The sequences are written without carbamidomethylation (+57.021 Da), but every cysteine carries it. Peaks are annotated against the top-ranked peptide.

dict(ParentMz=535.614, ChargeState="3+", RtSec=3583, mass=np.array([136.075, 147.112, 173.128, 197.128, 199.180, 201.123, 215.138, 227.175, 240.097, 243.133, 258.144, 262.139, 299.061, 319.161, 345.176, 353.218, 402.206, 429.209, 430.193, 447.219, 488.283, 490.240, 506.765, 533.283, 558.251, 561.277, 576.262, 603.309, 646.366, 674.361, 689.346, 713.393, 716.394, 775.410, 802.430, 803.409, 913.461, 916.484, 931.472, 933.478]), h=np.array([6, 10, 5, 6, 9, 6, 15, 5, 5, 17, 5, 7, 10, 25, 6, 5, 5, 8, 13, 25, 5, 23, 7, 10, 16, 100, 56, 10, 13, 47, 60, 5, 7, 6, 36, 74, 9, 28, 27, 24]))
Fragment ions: {"147.11": "y1 +K", "262.14": "y2 +D", "319.16": "y3 +G", "447.22": "y4 +Q", "576.26": "y5 +E", "689.35": "y6 +L", "345.18": "y6++", "802.43": "y7 +L", "931.47": "y8 +E", "490.24": "b4", "561.28": "b5 +A", "674.36": "b6 +I", "803.41": "b7 +E", "402.21": "b7++", "916.48": "b8 +L", "429.21": "y4-H2O", "430.19": "y4-NH3", "558.25": "y5-H2O", "913.46": "y8-H2O", "533.28": "a5", "646.37": "a6", "775.41": "a7", "199.18": "int. LL-CO", "215.14": "int. IE-CO", "227.18": "int. LL", "243.13": "int. IE"}
Putative IDs:
1. RFGEAIELLEQGDK (secure)
Elemental formula: C70H113N19O24
Matched intensity: 86%
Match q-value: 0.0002
Source protein: T-protein (tyrA, P07023)
Location: 323-336
Protein's organism: Escherichia coli
Neutral mass: 1603.820 Da

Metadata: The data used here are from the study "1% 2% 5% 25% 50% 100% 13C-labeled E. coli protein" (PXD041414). The biological material was derived from Escherichia coli. Sample conditions: material: cells; medium: M9 minimal medium with glucose; extract: TCA-acetone protein extract, FASP tryptic digest; treatment: 13C-glucose labelling; dose: 5% 13C atom abundance. The digesting enzyme was trypsin. Data were collected with HCD fragmentation on Orbitrap Fusion.